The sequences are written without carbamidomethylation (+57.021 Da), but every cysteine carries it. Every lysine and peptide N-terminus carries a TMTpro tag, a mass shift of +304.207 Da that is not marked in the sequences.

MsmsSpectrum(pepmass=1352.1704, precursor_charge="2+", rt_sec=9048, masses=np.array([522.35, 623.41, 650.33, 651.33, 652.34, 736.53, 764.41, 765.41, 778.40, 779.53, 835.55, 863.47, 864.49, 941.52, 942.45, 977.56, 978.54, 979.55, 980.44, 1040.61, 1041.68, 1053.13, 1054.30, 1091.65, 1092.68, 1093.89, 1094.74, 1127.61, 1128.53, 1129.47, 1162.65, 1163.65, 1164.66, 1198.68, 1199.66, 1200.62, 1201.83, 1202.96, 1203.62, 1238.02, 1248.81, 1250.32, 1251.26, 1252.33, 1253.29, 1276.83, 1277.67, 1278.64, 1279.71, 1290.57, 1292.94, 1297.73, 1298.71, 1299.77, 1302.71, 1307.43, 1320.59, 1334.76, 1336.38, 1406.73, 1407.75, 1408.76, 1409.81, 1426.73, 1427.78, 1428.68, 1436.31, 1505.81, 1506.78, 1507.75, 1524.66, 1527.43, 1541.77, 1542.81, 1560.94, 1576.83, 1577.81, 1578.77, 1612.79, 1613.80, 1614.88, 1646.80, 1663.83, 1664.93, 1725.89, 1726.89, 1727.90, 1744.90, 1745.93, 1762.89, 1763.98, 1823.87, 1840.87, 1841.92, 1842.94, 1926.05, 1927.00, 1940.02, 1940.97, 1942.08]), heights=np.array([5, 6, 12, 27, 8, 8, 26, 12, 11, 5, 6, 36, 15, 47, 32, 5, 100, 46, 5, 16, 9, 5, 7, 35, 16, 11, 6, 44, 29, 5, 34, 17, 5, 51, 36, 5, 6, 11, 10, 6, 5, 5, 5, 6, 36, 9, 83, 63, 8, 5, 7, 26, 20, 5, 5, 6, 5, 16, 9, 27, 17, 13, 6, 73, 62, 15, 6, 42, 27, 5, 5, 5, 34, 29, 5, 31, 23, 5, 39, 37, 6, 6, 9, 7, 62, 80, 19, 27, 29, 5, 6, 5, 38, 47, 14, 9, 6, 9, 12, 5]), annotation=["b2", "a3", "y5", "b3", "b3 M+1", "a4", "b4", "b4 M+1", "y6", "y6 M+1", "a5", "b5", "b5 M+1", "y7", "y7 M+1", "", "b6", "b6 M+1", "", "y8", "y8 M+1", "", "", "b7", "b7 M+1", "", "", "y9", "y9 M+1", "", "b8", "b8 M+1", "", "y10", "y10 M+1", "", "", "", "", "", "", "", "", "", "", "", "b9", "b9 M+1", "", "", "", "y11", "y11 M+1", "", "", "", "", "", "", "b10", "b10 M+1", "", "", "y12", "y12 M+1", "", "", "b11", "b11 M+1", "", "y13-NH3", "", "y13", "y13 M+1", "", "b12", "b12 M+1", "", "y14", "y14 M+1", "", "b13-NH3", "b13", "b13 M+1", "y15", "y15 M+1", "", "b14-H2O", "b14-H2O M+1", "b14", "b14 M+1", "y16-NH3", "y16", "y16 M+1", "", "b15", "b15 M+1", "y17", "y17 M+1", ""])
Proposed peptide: GCELVDLADEVASVYQSYQPR (prob. 99%)
PTMs: only the fixed ones
Molecular formula: C111[13C]7H184N28[15N]2O40S
Monoisotopic mass: 2702.3182 Da
Mass error: +3.0 ppm
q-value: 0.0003
Stretches of unproven order: G1-C2, S17-R21

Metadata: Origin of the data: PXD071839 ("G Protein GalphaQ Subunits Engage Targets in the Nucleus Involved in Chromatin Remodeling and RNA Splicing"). The sample is from Homo sapiens. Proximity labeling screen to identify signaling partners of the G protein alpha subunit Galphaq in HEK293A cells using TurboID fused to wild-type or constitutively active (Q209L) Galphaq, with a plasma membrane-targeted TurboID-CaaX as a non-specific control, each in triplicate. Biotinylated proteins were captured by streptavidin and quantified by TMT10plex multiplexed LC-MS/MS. Recorded for this sample: strain: HEK293A; material: cells; extract: streptavidin pulldown of biotinylated proteins; multiplexed conditions: Galphaq(Q209L)-TurboID, Galphaq(wild type)-TurboID, TurboID-CaaX control. The peptides come from proteins digested with trypsin. MS instrument: Orbitrap Fusion | fragmentation: CID. Fragments were measured at unit resolution, so match them within 0.5 m/z.